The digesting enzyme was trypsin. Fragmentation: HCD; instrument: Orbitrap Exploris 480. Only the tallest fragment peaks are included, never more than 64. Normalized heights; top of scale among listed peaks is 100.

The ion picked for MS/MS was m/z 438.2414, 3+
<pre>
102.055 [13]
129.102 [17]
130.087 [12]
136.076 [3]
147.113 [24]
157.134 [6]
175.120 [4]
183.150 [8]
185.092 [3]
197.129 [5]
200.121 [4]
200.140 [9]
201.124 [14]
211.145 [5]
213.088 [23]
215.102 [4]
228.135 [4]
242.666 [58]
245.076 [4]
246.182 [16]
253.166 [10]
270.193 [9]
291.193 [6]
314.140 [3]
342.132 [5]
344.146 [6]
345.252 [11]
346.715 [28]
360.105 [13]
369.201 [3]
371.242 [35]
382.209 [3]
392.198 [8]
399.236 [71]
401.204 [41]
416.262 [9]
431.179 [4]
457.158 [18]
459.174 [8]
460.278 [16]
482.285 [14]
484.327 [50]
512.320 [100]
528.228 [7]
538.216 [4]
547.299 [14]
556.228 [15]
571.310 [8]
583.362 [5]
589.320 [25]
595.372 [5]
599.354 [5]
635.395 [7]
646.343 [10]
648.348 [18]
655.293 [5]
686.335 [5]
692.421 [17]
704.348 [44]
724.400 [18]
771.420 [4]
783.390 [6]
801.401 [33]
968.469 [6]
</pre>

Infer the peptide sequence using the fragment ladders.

At charge 3+, a precursor m/z of 438.2414 gives a neutral mass of 1311.702 Da.

y ions, from the C-terminus, starting at water plus a proton (19.018):
y1 147.113: +128.095 = K
y2 246.182: +99.069 = V
y3 345.252: +99.070 = V
y4 460.278: +115.026 = D
y5 589.320: +129.042 = E
y6 704.348: +115.028 = D
y7 801.401: +97.053 = P
Subtract the last y ion from the whole peptide (MH+): 511.31 = an unassigned stretch

b ions, from the N-terminus, starting at a proton (1.007):
b2 270.193: +269.186 = possibly L/I + R
b3 399.236: +129.043 = E
b4 512.320: +113.084 = L/I
b6 724.400: +212.080 = possibly D + P
b8 968.469: +244.069 = possibly D + E, or M(+15.99) + P
(MH+ - H2O) less the final b ion: 326.23 = an unassigned stretch

Combined: {269.186}ELPDEDVVK. These steps give only the mass of each gap. L stands for leucine or isoleucine, which have the same mass.

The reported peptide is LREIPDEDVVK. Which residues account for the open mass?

LR accounts for the 269.186 gap (calc. 269.185).
Calculated mass 1311.703 Da; observed 1311.702 Da.

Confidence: 99%
Labelled peaks: {"512.32": "b4", "399.24": "b3", "484.33": "a4", "704.35": "y6", "401.20": "y7++", "371.24": "a3", "801.40": "y7", "589.32": "y5", "147.11": "y1", "213.09": "internal-PD", "457.16": "internal-PDED", "724.40": "b6", "129.10": "y1-H2O", "246.18": "y2", "460.28": "y4", "556.23": "internal-PDEDV", "360.11": "internal-DED", "102.06": "imm E", "130.09": "y1-NH3", "345.25": "y3", "253.17": "b2-NH3", "270.19": "b2", "459.17": "internal-DEDV", "183.15": "internal-IP-CO", "571.31": "y5-H2O", "392.20": "y7-H2O++", "783.39": "y7-H2O", "968.47": "b8", "344.15": "internal-EDV", "655.29": "internal-PDEDVV", "211.15": "internal-IP", "342.13": "internal-PDE", "686.34": "y6-H2O", "245.08": "internal-DE", "215.10": "internal-DV", "200.12": "b3++", "185.09": "internal-PD-CO", "382.21": "b3-NH3"}